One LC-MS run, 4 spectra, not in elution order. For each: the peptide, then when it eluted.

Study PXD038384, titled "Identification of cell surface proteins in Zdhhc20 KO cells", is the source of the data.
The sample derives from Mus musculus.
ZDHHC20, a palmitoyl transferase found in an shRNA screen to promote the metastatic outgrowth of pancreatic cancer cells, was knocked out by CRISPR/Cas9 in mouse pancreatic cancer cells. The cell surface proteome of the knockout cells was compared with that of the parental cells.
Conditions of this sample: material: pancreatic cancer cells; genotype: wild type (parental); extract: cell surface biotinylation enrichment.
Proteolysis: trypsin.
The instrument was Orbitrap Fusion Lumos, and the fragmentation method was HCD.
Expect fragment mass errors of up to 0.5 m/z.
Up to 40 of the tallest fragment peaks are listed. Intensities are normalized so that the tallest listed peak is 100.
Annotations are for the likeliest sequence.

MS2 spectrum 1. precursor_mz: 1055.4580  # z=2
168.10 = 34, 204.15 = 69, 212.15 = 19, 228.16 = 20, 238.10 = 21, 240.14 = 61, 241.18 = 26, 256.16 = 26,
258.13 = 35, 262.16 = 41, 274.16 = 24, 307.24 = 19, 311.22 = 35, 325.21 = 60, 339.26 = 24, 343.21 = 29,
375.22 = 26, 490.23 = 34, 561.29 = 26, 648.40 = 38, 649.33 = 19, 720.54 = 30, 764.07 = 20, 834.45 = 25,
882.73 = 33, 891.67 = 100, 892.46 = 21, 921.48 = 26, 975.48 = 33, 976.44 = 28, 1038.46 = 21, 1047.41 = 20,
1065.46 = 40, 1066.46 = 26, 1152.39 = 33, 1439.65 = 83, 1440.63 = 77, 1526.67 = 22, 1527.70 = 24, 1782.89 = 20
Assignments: 240.14 [b_2-H2O]; 258.13 [b_2]; 262.16 [y_2]; 311.22 [b_3-H2O]; 375.22 [y_3]; 490.23 [y_4]; 561.29 [y_5]; 648.40 [y_6]; 649.33 [y_6 isotope]; 720.54 [y_14 2+]; 764.07 [y_15 2+]; 834.45 [y_7]; 891.67 [y_18 2+]; 921.48 [y_8]; 1065.46 [y_10]; 1066.46 [y_10 isotope]; 1152.39 [y_11]; 1439.65 [y_14]; 1440.63 [y_14 isotope]; 1526.67 [y_15]; 1527.70 [y_15 isotope]
First choice: EQAPGTSPCSSGSSWSADLDK (0.99)
Retention time: 25.0 min

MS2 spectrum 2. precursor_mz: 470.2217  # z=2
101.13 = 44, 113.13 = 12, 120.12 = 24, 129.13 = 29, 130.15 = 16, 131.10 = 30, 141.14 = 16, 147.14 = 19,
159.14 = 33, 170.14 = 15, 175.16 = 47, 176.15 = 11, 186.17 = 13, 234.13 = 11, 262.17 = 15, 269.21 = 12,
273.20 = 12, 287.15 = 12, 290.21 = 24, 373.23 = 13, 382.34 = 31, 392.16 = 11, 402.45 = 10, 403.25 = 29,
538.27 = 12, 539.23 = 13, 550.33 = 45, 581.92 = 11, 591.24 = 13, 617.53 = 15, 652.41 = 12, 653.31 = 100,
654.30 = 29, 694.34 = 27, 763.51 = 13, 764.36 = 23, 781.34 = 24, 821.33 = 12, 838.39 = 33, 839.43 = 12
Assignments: 120.12 [immonium F]; 131.10 [a_2]; 141.14 [b_2-H2O]; 159.14 [b_2]; 175.16 [y_1]; 269.21 [b_3-H2O]; 273.20 [y_2-NH3]; 287.15 [b_3]; 290.21 [y_2]; 373.23 [b_4-NH3]; 382.34 [y_6-H2O 2+]; 403.25 [y_3]; 550.33 [y_4]; 653.31 [y_5]; 654.30 [y_5 isotope]; 764.36 [y_6-NH3]; 781.34 [y_6]; 838.39 [y_7]; 839.43 [y_7 isotope]
First choice: TGQCFIDR (0.99)
Retention time: 18.4 min

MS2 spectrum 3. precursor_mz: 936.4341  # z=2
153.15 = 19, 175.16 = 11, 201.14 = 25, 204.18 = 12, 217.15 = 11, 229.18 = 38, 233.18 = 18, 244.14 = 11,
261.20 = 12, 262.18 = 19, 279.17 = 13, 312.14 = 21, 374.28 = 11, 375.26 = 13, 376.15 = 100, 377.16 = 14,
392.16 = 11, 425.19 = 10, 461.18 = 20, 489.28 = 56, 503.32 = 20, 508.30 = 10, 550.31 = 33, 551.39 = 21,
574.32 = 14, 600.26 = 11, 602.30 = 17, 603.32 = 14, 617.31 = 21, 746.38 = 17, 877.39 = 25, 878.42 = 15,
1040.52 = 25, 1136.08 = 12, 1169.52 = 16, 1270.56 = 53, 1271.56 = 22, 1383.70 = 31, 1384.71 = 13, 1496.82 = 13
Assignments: 201.14 [a_2]; 229.18 [b_2]; 244.14 [y_2-H2O]; 262.18 [y_2]; 375.26 [y_3]; 376.15 [b_3]; 377.16 [b_3 isotope]; 461.18 [a_4]; 489.28 [b_4]; 503.32 [y_5]; 574.32 [a_5]; 600.26 [y_6-NH3]; 602.30 [b_5]; 617.31 [y_6]; 746.38 [y_7]; 877.39 [y_8]; 878.42 [y_8 isotope]; 1040.52 [y_9]; 1169.52 [y_10]; 1270.56 [y_11]; 1271.56 [y_11 isotope]; 1383.70 [y_12]; 1384.71 [y_12 isotope]; 1496.82 [y_13]
First choice: PMM[+15.9949]IITEYMENGALDK (0.95)
Retention time: 37.5 min

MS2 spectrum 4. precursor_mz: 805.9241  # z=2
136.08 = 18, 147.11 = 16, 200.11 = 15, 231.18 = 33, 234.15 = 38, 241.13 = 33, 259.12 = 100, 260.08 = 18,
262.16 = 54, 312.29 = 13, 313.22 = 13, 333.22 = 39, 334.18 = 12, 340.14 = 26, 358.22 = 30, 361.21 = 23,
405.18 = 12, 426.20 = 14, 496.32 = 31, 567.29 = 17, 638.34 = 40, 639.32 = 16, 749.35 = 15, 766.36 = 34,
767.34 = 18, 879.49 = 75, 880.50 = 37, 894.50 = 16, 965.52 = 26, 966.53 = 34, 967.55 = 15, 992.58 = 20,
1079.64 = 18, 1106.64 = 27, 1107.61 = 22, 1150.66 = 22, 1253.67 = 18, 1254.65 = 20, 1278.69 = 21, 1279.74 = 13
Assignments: 136.08 [immonium Y]; 147.11 [y_1]; 231.18 [a_2]; 234.15 [y_2]; 241.13 [b_2-H2O]; 259.12 [b_2]; 333.22 [y_3]; 340.14 [b_3-H2O]; 358.22 [b_3]; 496.32 [y_4]; 567.29 [y_5]; 638.34 [y_6]; 639.32 [y_6 isotope]; 749.35 [y_7-NH3]; 766.36 [y_7]; 767.34 [y_7 isotope]; 879.49 [y_8]; 880.50 [y_8 isotope]; 992.58 [y_9]; 1106.64 [y_10]; 1107.61 [y_10 isotope]; 1253.67 [y_11]; 1278.69 [b_11]; 1279.74 [b_11 isotope]
First choice: EEVFNILQAAYVSK (0.99)
Retention time: 40.8 min